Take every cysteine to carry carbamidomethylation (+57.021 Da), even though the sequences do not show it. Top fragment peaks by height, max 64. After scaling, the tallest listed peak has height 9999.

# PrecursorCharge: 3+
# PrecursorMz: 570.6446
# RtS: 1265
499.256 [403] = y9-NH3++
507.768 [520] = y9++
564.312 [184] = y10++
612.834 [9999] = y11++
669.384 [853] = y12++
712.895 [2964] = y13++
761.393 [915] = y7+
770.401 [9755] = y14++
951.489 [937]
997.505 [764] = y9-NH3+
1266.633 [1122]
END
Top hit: AVDSLPLPRPSSSEVR (confidence 0.90)
Molecular formula: C73H124N22O25 | Theoretical neutral mass: 1708.9108 Da | Precursor error: +0.7 ppm | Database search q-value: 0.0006 | Order not fixed by the main ion series: A1-V2, P8-R9, P10-R16

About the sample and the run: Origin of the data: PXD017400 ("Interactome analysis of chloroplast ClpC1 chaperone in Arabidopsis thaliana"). Taxonomy: Arabidopsis thaliana. Conditions of this sample: material: rosette leaf, StrepTactin affinity eluate. Proteins were subjected to digestion with trypsin. The peptides were measured on Q Exactive.